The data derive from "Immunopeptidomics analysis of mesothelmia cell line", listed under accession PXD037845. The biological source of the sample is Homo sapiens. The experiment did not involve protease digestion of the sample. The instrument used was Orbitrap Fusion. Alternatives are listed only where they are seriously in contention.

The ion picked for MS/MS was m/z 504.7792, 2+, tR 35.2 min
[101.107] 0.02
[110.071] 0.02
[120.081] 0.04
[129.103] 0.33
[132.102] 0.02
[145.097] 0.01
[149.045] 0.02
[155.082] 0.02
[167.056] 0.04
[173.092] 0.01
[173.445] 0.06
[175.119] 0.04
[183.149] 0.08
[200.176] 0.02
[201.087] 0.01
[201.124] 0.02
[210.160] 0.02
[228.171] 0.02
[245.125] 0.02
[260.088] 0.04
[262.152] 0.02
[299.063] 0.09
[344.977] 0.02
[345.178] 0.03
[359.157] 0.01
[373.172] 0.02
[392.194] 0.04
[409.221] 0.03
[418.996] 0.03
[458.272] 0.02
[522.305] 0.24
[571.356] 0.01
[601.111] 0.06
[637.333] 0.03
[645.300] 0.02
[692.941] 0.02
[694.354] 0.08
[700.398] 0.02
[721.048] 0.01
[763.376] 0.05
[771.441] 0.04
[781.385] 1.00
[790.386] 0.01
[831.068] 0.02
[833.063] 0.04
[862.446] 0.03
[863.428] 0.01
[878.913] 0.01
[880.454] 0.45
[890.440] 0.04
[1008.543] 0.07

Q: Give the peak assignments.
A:
175.119,y1 +R
262.152,y2 +S
409.221,y3 +F
522.305,y4 +I
637.333,y5 +D
694.354,y6 +G
781.385,y7 +S
880.454,y8 +V
228.171,b2 +KV
245.125,y2-NH3
392.194,y3-NH3
763.376,y7-H2O
862.446,y8-H2O
863.428,y8-NH3
210.160,b2-H2O
101.107,a1
200.176,a2
1008.543,p
260.088,SGD internal
359.157,VSGD internal
373.172,SGDI internal
120.081,Imm-F

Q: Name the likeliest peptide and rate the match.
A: KVSGDIFSR 0.99

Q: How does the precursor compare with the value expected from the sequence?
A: A theoretical m/z of 504.7773 puts the error at +3.8 ppm.

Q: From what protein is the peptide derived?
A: WASH complex subunit 1 (WASHC1, A8K0Z3), residues 42 to 50 (shared; other genes: 2).

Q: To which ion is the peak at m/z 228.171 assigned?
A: Peak at m/z 228.171, assigned b2: the first 2 residues (KV), charge 1+.

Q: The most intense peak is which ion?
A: m/z 781.385 is y7: the last 7 residues (SGDIFSR), charge 1+.